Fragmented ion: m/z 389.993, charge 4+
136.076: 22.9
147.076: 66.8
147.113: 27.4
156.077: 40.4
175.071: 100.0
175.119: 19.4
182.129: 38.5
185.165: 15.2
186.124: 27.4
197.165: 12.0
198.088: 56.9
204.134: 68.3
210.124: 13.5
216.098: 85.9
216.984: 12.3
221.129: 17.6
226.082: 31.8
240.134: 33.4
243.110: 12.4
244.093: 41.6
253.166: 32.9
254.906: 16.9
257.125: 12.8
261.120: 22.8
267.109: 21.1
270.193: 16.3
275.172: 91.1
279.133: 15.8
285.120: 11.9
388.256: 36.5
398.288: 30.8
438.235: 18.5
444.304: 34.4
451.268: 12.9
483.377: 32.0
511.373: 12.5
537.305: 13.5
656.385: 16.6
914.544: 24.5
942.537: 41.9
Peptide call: LRKISQSEKVIAGK 0.99
Mods: none; Molecular formula: C68H125N21O20; Theoretical neutral mass: 1555.9410 Da; Matched intensity: 35%; Bonds covered: 8 of 13; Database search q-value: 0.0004; From protein: Large ribosomal subunit protein eL19 (rpl-19, O02639); Protein positions: 185-198; Species: Caenorhabditis elegans; Measured neutral mass: 1555.943 Da
Labelled peaks: 147.113 (y(1)), 204.134 (y(2)), 275.172 (y(3)), 388.256 (y(4)), 270.193 (b(2)), 398.288 (b(3)), 511.373 (b(4)), 942.537 (b(8)), 186.124 (y(2)-H2O), 253.166 (b(2)-NH3), 483.377 (a(4)), 914.544 (a(8))

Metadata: The sample originates from Caenorhabditis elegans. Recorded for this sample: strain: syp-4::ha(ie29); gfp::cosa-1(meIs8); genotype: HA-tagged SYP-4, GFP-tagged COSA-1; material: meiotic nuclei from germline; time: young adult (48 hours after L1); medium: peptone-enriched nematode growth medium with E. coli OP50; treatment: bait: anti-HA antibody (SYP-4::HA); extract: anti-HA immunoprecipitation, in-gel digestion. Digestion was done with chymotrypsin.